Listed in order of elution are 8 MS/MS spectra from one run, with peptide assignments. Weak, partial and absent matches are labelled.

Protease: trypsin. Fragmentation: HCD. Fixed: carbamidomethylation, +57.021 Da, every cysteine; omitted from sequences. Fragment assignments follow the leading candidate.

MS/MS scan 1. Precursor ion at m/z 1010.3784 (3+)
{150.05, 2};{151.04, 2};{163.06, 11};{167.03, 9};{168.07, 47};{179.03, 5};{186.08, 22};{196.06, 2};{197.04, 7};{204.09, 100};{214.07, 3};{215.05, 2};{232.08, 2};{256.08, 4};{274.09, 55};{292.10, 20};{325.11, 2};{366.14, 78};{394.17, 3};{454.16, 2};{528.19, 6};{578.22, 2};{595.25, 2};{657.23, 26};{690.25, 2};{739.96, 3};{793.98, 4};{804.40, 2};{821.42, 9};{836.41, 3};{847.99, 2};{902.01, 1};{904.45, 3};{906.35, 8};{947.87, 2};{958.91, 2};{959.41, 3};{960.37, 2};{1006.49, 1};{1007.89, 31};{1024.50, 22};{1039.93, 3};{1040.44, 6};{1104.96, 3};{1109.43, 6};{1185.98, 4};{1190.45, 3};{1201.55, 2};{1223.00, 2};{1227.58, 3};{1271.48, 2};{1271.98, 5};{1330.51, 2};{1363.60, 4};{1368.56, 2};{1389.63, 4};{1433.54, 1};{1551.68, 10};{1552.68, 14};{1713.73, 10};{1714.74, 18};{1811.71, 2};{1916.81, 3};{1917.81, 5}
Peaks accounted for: -
Suggested sequence: no reliable match

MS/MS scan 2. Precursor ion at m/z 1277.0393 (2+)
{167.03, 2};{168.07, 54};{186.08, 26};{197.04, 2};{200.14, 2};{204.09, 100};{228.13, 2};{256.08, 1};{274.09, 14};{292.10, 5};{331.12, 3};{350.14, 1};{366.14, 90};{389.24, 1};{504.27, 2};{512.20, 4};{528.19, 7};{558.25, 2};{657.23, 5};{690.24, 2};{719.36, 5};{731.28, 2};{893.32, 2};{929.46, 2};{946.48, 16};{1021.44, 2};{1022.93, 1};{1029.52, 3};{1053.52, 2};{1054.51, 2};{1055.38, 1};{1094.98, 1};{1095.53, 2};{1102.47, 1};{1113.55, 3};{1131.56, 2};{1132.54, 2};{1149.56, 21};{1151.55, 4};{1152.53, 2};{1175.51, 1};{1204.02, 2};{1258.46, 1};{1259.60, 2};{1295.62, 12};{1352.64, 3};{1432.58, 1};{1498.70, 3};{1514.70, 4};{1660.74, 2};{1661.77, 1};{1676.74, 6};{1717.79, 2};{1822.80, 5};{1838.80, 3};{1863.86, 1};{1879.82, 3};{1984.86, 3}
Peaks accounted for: 389.24 is y3+, 504.27 is y4+, 719.36 is y6+, 228.13 is b2+, 558.25 is b5+, 200.14 is a2+, 168.07 is oxonium HexNAc-2H2O, 186.08 is oxonium HexNAc-H2O, 204.09 is oxonium HexNAc, 366.14 is oxonium HexHexNAc, 512.20 is oxonium HexHexNAcFuc, 528.19 is oxonium Hex2HexNAc, 946.48 is Y0+, 1149.56 is Y1+, 1295.62 is Y1+Fuc+, 1352.64 is Y2+, 1498.70 is Y2+Fuc+, 1514.70 is Y3+, 1676.74 is Y4+, 1838.80 is Y5+, 331.12 is int. SQD
Suggested sequence: NISQDLEK carrying about 1607 Da of N-glycan of unsettled composition
Reliability: 90%

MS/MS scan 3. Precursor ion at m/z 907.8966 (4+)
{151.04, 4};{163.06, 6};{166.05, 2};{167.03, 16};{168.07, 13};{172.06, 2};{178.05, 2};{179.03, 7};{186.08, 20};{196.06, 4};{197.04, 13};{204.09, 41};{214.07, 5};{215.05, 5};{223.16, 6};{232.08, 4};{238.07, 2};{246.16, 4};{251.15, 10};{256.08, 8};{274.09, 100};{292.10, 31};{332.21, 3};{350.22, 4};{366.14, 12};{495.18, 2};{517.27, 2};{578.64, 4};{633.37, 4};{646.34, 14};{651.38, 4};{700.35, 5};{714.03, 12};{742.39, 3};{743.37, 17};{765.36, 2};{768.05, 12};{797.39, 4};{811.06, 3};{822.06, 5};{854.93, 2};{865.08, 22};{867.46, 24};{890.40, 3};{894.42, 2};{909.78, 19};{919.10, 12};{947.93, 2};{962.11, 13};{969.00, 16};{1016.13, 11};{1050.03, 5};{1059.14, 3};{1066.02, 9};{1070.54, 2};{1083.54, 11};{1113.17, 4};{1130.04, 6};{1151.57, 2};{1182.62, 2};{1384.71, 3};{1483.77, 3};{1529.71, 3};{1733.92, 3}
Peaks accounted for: 246.16 is y2+, 517.27 is y5+, 743.37 is y7+, 1083.54 is y10+, 1384.71 is y13+, 1483.77 is y14+, 742.39 is y14++, 251.15 is b2+, 350.22 is b3+, 651.38 is b6+, 332.21 is b3-H2O+, 633.37 is b6-H2O+, 223.16 is a2+, 168.07 is oxonium HexNAc-2H2O, 186.08 is oxonium HexNAc-H2O, 204.09 is oxonium HexNAc, 274.09 is oxonium NeuAc-H2O, 292.10 is oxonium NeuAc, 366.14 is oxonium HexHexNAc, 578.64 is Y0+++, 646.34 is Y1+++, 867.46 is Y0++, 969.00 is Y1++, 1733.92 is Y0+
Suggested sequence: HLVTTVPKDPEAAEAR + O-linked sugar of composition HexNAc2Hex2NeuAc4 (+1894.646 Da) (site open)
Reliability: 90%

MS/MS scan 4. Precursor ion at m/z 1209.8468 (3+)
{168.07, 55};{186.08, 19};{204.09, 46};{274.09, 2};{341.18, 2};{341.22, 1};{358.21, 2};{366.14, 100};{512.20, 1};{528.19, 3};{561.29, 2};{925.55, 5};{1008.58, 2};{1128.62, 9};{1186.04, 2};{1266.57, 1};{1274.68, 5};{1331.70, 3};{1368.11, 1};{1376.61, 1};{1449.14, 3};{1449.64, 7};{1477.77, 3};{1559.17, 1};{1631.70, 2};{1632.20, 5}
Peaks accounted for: 358.21 is y3+, 341.22 is b3+, 341.18 is y3-NH3+, 168.07 is oxonium HexNAc-2H2O, 186.08 is oxonium HexNAc-H2O, 204.09 is oxonium HexNAc, 366.14 is oxonium HexHexNAc, 512.20 is oxonium HexHexNAcFuc, 528.19 is oxonium Hex2HexNAc, 925.55 is Y0+, 1128.62 is Y1+, 1274.68 is Y1+Fuc+, 1331.70 is Y2+, 1477.77 is Y2+Fuc+
Suggested sequence: LLNINPN(HexNAc7Hex7Fuc1)K
Reliability: 90%

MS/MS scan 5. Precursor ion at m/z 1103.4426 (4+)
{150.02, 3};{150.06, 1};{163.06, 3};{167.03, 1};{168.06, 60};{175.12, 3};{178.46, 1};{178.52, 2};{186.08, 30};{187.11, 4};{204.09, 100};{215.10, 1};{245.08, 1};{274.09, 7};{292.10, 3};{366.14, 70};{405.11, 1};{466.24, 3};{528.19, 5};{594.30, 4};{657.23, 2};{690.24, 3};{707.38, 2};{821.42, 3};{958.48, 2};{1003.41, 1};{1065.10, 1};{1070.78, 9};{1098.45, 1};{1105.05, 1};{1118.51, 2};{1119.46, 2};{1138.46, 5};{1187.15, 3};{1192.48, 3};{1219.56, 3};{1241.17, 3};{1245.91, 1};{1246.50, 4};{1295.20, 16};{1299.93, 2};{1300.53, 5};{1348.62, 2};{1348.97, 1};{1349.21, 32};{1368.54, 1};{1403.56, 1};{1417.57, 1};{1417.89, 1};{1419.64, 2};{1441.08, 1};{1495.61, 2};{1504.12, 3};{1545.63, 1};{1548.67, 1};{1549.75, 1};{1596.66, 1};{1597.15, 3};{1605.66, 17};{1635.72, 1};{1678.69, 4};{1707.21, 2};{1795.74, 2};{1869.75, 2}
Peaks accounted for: 175.12 is y1+, 466.24 is y4+, 594.30 is y5+, 707.38 is y6+, 821.42 is y7+, 958.48 is y8+, 1118.51 is y9+, 1219.56 is y10+, 1419.64 is y12+, 1548.67 is y13+, 1635.72 is y14+, 1795.74 is y15+, 215.10 is b2+, 690.24 is b6+, 1098.45 is b10+, 187.11 is a2+, 168.06 is oxonium HexNAc-2H2O, 186.08 is oxonium HexNAc-H2O, 204.09 is oxonium HexNAc, 366.14 is oxonium HexHexNAc, 528.19 is oxonium Hex2HexNAc, 1070.78 is Y1+++, 1119.46 is Y1+Fuc+++, 1138.46 is Y2+++, 1187.15 is Y2+Fuc+++, 1192.48 is Y3+++, 1246.50 is Y4+++, 1300.53 is Y5+++, 1504.12 is Y0++, 1605.66 is Y1++, 1678.69 is Y1+Fuc++, 1707.21 is Y2++, 245.08 is int. DE, 405.11 is int. DEC
Suggested sequence: DVDECALGTHNCSEAETCHNIQGSFR plus an N-glycan near 1404 Da; its composition is open
Reliability: 90%

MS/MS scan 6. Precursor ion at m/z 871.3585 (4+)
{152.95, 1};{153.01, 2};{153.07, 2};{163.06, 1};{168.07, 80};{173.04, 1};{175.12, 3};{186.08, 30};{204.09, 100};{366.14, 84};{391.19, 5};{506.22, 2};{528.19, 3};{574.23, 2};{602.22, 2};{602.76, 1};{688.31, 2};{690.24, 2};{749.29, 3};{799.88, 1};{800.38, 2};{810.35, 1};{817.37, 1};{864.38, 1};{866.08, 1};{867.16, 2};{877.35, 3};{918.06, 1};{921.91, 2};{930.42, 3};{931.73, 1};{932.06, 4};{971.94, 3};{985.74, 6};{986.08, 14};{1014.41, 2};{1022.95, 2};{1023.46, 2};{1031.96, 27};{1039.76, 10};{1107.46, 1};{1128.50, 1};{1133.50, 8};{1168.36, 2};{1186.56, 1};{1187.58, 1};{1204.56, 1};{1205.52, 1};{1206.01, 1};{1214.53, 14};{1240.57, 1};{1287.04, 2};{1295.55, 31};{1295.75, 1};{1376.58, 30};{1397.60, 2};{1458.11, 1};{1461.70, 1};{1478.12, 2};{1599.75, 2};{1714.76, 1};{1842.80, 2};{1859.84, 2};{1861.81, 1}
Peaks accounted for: 175.12 is y1+, 391.19 is y3+, 506.22 is y4+, 602.22 is b5+, 749.29 is b6+, 877.35 is b7+, 1014.41 is b8+, 1240.57 is b10+, 574.23 is a5+, 168.07 is oxonium HexNAc-2H2O, 186.08 is oxonium HexNAc-H2O, 204.09 is oxonium HexNAc, 366.14 is oxonium HexHexNAc, 528.19 is oxonium Hex2HexNAc, 688.31 is Y1+++, 918.06 is Y5+++, 930.42 is Y0++, 1031.96 is Y1++, 1133.50 is Y2++, 1214.53 is Y3++, 1295.55 is Y4++, 1376.58 is Y5++, 1859.84 is Y0+
Suggested sequence: SFDDHFQHLLN(HexNAc4Hex5)DSER
Reliability: 90%

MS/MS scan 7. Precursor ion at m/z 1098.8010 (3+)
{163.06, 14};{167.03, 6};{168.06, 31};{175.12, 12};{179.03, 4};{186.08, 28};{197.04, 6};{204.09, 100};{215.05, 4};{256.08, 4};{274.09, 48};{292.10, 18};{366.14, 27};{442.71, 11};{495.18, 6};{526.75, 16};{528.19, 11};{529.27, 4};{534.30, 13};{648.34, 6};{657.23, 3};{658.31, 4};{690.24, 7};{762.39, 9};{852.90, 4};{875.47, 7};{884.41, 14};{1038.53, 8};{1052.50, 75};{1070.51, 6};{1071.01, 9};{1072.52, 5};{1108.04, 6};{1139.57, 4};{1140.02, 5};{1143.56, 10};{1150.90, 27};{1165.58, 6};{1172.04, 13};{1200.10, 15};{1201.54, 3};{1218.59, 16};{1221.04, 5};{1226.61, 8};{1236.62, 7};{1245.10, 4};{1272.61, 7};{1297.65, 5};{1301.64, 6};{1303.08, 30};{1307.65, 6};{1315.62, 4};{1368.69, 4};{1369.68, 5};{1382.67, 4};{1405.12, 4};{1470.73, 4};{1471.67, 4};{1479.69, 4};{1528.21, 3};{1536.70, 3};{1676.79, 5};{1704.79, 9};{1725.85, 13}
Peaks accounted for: 175.12 is y1+, 534.30 is y4+, 648.34 is y5+, 762.39 is y6+, 875.47 is y7+, 1038.53 is y8+, 1226.61 is y10+, 1297.65 is y11+, 1368.69 is y12+, 1070.51 is y19++, 168.06 is oxonium HexNAc-2H2O, 186.08 is oxonium HexNAc-H2O, 204.09 is oxonium HexNAc, 366.14 is oxonium HexHexNAc, 528.19 is oxonium Hex2HexNAc, 1201.54 is Y0++, 1303.08 is Y1++, 1071.01 is y19++ isotope, 1369.68 is y12+ isotope
Suggested sequence: M(ox)DPPCTNTTAASTYLNNPYVR, glycosylated (about 892 Da of glycan, composition uncertain)
Reliability: 90%

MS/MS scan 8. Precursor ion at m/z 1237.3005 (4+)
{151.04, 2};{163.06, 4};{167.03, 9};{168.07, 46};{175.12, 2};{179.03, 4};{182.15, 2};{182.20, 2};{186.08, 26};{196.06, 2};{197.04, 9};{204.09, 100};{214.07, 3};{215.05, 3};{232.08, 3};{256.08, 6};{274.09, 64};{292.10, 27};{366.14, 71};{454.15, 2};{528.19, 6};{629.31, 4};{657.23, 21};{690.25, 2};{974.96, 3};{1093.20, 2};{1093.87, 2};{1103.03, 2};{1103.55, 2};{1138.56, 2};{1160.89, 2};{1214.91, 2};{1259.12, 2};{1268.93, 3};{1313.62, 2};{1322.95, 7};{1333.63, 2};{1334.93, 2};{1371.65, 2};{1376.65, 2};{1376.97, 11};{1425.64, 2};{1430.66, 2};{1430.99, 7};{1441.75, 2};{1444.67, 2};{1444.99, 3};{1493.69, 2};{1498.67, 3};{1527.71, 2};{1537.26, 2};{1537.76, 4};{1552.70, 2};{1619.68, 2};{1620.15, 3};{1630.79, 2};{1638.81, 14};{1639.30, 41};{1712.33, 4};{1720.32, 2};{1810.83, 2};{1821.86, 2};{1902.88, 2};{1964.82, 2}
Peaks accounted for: -
Suggested sequence: not identified